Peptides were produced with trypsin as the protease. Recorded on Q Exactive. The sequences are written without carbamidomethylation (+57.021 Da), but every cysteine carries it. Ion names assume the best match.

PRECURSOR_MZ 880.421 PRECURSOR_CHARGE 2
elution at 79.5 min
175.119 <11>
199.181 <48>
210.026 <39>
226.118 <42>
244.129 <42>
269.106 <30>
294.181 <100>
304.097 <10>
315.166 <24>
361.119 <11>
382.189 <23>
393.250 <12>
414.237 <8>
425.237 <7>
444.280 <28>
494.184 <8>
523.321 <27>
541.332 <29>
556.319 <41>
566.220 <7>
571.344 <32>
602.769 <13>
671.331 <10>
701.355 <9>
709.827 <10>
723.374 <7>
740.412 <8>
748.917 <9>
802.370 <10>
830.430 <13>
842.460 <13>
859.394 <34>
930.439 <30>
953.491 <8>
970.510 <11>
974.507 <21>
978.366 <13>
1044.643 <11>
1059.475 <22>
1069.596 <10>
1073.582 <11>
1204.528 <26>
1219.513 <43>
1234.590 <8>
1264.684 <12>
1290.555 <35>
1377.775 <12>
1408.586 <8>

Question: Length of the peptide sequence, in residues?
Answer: Residue count: 15.

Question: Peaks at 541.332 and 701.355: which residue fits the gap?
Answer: Delta = 160.023; match: cysteine (C) with carbamidomethylation (residue mass 160.031).

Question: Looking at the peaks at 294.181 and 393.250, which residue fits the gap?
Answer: The spacing comes out at 99.069. That corresponds to valine (V), residue mass 99.068.

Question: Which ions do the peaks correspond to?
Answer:
mz,ion
199.181,a(2)
244.129,internal-DK
294.181,y(2)
304.097,internal-GMD
315.166,internal-DKA
361.119,internal-ACE
393.250,y(3)
523.321,b(5)-H2O
541.332,b(5)
556.319,y(4)
602.769,b(11)++
671.331,y(5)
701.355,b(6)
709.827,y(12)++
802.370,y(6)
859.394,y(7)
930.439,y(8)
1059.475,y(9)
1204.528,b(11)
1219.513,y(10)
1290.555,y(11)

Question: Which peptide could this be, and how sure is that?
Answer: LLDKACEAGMDYVFK
Confidence in the match: very high, 99%
Other possibilities: none